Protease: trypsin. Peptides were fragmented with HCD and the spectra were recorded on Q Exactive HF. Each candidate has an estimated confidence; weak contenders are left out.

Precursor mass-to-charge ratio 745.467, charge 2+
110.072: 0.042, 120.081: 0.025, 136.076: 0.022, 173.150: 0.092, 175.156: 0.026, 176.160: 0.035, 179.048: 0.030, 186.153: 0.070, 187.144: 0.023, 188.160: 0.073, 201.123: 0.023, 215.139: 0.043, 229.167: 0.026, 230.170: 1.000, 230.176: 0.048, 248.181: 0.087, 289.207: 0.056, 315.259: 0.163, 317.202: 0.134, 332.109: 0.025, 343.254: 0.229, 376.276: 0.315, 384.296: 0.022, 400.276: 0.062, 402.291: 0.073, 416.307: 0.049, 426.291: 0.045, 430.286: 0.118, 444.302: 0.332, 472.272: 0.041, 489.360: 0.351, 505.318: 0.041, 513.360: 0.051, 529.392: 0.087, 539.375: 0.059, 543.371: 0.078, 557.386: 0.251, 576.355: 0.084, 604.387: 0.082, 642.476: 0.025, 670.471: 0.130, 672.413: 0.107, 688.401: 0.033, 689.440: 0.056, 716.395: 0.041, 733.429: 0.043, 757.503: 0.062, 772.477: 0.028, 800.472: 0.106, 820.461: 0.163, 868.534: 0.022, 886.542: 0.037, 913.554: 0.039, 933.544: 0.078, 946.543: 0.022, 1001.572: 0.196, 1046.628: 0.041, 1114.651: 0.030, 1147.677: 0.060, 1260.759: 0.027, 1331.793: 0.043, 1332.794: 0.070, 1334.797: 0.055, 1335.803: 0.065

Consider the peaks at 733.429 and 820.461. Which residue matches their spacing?
The observed gap, 87.032, agrees with the residue mass of serine (S), 87.032.

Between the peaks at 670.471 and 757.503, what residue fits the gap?
The match is serine (S): gap 87.032, residue mass 87.032.

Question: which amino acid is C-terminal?
Lysine, symbol K.

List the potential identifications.
[TMT6plex]-LTLISEDIK[TMT6plex]
Certainty: near certain

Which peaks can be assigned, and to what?
cleaved tag	230.17
y2	489.36
b2	444.30
y1	376.28
b3	557.39
b1	343.25
b7	1001.57
y5	820.46
a1	315.26
b4	670.47
a3	529.39
y3	604.39
y6	933.54
b5	757.50
y8	1147.68
b3-H2O	539.38
a2	416.31
b2-H2O	426.29
y4	733.43
internal-TL	215.14
y7	1046.63
b6	886.54
b8	1114.65
a4	642.48
internal-SED	332.11
internal-TL-CO	187.14
internal-IS	201.12
b6-H2O	868.53

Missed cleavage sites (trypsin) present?
No missed cleavages.